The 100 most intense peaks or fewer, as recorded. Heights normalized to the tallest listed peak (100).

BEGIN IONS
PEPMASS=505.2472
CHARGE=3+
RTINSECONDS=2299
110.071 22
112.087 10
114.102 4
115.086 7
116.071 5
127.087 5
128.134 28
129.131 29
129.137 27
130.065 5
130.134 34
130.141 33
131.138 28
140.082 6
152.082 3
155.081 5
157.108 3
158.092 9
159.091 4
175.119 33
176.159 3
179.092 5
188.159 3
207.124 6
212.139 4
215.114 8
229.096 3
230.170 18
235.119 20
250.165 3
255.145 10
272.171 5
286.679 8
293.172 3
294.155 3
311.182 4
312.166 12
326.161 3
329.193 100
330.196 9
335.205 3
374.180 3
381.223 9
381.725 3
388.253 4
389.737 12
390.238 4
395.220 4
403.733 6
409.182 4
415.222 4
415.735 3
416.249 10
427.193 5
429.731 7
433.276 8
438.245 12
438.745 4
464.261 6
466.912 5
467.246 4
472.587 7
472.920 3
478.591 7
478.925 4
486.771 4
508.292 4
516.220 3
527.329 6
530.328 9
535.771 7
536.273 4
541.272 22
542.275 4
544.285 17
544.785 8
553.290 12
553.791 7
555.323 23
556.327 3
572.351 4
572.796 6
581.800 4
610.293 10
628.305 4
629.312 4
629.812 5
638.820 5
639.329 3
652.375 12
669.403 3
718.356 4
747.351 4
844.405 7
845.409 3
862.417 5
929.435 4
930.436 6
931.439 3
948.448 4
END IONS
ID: [TMT6plex]-WRPHS[Phospho]PDGPR
Estimated confidence: 0.99
Also possible: n/a
Modified residues: a TMT 6/10/11-plex tag on the N-terminus and phosphorylation on S5
Formula: C61[13C]4H98N20[15N]O19P
Calculated mass: 1512.7190 Da
Precursor error: +0.5 ppm
Intensity explained: 72%
Cleavages seen: 8 of 9
Protein: GRB10-interacting GYF protein 2 (GIGYF2, Q6Y7W6)
Residues: 232-241
Precursor neutral mass: 1512.720 Da
Annotation:
* 110.071 = imm(H)
* 112.087 = imm(R-17)
* 127.087 = internal-GP-28
* 128.134 = reporter
* 129.131 = reporter
* 129.137 = reporter
* 130.134 = reporter
* 130.141 = reporter
* 131.138 = reporter
* 155.081 = internal-GP
* 157.108 = y1-18
* 158.092 = y1-17
* 159.091 = imm(W)
* 175.119 = y1
* 207.124 = internal-PH-28
* 230.170 = tag ion
* 235.119 = internal-PH
* 255.145 = y2-17
* 272.171 = y2
* 286.679 = b2^2
* 311.182 = y3-18
* 312.166 = y3-17
* 329.193 = y3
* 330.196 = y3 isotope
* 335.205 = b3^2
* 374.180 = y7-98^2
* 388.253 = a1
* 395.220 = b4-17^2
* 403.733 = b4^2
* 416.249 = b1
* 427.193 = y4-17
* 438.245 = b5-98^2
* 438.745 = b5-98^2 isotope
* 472.587 = p-98^3
* 472.920 = p-98^3 isotope
* 486.771 = b6-98^2
* 541.272 = y5
* 542.275 = y5 isotope
* 544.285 = b7-98^2
* 544.785 = b7-98^2 isotope
* 555.323 = b2-17
* 556.327 = b2-17 isotope
* 572.351 = b2
* 572.796 = b8-98^2
* 610.293 = y6-98
* 652.375 = b3-17
* 669.403 = b3
* 747.351 = y7-98
* 844.405 = y8-98
* 845.409 = y8-98 isotope

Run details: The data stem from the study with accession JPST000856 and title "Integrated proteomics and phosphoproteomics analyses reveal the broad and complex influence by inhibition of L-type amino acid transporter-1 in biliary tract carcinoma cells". Sample from Homo sapiens. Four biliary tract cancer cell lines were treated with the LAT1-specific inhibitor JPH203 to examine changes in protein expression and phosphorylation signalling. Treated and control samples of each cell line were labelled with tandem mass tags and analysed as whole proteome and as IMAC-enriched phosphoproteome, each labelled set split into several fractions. Conditions of this sample: strain: KKU-100; material: biliary tract cancer cells; extract: IMAC phosphopeptide enrichment. The protein sample was treated with trypsin for digestion. MS/MS acquired on Q Exactive.